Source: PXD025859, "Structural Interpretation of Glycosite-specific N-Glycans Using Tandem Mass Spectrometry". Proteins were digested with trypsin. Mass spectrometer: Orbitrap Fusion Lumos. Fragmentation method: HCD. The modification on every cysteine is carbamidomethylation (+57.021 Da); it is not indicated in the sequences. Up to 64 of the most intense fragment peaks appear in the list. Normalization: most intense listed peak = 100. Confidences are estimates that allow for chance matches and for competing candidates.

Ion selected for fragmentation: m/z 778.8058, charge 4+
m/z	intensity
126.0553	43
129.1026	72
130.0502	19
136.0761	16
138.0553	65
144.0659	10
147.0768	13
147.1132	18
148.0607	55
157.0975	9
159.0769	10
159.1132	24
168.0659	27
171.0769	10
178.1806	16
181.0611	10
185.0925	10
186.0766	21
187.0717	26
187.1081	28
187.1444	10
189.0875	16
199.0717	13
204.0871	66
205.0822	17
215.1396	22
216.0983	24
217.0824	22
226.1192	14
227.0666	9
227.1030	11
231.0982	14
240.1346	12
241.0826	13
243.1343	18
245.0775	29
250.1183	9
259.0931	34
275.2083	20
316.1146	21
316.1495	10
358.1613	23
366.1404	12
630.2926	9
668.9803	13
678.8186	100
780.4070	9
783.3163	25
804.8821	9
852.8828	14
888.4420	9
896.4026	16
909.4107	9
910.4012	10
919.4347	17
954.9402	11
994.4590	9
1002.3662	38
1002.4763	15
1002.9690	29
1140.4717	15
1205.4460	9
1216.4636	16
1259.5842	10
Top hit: EEEEEGEKEEEEEGQEEEEEEDEGVK as its M+1 isotope
Probability correct: 55%
Neutral mass: 3111.194 Da (M+1 peak)
Fragment assignments: 147.1132 y1; 1140.4717 y19^2; 259.0931 b2; 129.1026 y1-H2O; 241.0826 b2-H2O; 231.0982 a2